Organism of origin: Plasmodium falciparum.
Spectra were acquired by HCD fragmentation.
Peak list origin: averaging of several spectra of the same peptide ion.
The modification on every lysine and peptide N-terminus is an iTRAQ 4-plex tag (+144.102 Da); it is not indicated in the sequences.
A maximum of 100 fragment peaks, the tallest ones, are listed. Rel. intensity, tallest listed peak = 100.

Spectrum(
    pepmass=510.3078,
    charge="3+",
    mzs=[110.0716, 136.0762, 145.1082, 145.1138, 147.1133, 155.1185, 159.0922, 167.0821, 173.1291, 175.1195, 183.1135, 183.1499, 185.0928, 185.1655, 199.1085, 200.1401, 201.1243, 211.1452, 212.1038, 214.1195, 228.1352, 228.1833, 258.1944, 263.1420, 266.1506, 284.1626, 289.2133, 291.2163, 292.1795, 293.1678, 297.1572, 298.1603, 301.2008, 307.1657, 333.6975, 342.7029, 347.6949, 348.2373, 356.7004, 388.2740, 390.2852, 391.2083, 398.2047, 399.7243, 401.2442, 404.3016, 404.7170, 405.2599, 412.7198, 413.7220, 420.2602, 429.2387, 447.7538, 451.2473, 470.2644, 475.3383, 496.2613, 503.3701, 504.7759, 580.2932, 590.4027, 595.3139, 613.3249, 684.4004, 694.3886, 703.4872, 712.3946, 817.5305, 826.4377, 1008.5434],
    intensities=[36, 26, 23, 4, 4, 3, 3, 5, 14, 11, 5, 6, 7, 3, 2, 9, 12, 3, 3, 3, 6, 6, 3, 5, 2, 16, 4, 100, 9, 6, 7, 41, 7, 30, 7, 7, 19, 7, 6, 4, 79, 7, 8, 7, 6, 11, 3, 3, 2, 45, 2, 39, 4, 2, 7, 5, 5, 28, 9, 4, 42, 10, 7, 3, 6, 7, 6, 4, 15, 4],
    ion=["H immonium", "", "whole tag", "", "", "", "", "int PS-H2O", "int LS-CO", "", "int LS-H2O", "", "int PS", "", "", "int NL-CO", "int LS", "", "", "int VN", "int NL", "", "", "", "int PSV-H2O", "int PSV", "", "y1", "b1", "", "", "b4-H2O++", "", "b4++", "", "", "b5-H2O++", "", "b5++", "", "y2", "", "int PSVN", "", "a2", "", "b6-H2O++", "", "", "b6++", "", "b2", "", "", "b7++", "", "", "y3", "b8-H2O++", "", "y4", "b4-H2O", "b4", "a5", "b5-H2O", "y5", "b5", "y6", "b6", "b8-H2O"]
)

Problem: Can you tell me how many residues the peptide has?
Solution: It has 11 residues.

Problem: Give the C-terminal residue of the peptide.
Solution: It is lysine (K).

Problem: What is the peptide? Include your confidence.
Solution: FHPSVNLSIVK
Conf.: very strong

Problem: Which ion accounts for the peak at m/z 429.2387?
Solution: Identity of m/z 429.2387: b2 - the first 2 residues (FH), charge 1+.